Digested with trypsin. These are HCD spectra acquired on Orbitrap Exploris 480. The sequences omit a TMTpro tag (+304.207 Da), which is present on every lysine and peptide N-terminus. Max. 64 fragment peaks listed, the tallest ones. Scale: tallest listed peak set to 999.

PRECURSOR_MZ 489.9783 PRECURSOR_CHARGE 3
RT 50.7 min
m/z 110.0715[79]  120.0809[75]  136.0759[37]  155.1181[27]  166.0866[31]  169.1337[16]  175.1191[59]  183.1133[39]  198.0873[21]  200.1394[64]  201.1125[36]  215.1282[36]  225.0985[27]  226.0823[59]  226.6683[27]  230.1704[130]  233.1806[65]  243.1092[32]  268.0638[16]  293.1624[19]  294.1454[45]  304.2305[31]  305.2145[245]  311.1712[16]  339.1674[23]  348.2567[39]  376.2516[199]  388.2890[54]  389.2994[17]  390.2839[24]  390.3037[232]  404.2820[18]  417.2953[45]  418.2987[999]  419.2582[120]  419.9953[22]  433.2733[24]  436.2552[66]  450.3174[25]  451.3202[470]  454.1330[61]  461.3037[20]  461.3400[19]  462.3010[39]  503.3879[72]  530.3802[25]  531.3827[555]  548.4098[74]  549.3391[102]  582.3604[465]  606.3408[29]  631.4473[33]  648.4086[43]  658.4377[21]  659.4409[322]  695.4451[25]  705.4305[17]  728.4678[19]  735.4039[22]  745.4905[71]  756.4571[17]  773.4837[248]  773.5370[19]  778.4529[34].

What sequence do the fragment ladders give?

The precursor sits at m/z 489.9783 with charge 3+, so the neutral mass is 1466.913 Da.

y ladder as read from the C-terminus, with water plus a proton (19.018) as the base:
y1 451.3202: +432.3024 = K(+304.21)
y2 582.3604: +131.0402 = M
y3 695.4451: +113.0847 = L/I
Remaining mass between the last y ion and MH+: 772.48 = unidentified residues

b ions read from the N-terminal end; the starting point is a proton (1.007):
b1 418.2987: +417.2914 = L/I with the terminal +304.21
b2 531.3827: +113.0840 = L/I
b3 659.4409: +128.0582 = Q
b4 773.4837: +114.0428 = N
Delta mass, final b ion to full peptide (MH+ minus water): 676.43 = unidentified residues

The matching peptide is LIQNIMK; 1466.914 Da is its calculated mass. The masses do not tell L from I, so that choice is not read from the ladders.

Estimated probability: 99%
Annotation: 243.1092 [int QN] | 305.2145 [whole tag] | 390.3037 [a1] | 418.2987 [b1] | 451.3202 [y1] | 503.3879 [a2] | 531.3827 [b2] | 582.3604 [y2] | 631.4473 [a3] | 659.4409 [b3] | 695.4451 [y3] | 745.4905 [a4] | 756.4571 [b4-NH3] | 773.4837 [b4]